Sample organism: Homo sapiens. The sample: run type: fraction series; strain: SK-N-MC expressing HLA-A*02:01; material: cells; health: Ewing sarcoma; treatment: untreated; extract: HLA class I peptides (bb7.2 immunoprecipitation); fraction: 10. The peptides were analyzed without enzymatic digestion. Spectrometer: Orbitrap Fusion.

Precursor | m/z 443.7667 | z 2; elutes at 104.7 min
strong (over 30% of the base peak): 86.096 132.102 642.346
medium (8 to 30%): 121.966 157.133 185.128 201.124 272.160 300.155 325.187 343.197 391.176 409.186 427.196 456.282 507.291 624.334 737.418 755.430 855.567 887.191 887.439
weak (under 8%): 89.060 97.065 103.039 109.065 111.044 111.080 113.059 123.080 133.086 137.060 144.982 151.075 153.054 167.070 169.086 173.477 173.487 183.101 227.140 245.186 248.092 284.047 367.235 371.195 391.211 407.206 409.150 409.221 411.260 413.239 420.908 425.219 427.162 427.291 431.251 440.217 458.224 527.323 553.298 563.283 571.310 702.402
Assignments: {"86.10": "immonium L/I", "132.10": "y1", "157.13": "a2", "185.13": "b2", "201.12": "int LS", "245.19": "y2", "272.16": "b3", "300.16": "int IAD", "325.19": "b4-H2O", "343.20": "b4", "371.20": "int AIAD", "413.24": "y4-H2O", "431.25": "y4", "456.28": "b5", "527.32": "b6", "624.33": "b7-H2O", "642.35": "b7", "702.40": "y7", "737.42": "b8-H2O", "755.43": "b8"}
Interpretation: ALSAIADLL
Confidence: 99%
Formula: C40H71N9O13 | Monoisotopic mass: 885.5171 Da | Error: +1.9 ppm | Bond coverage: 7 of 8 | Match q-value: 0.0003 | Protein match: Catenin delta-1 (CTNND1, O60716) | Position in protein: 711-719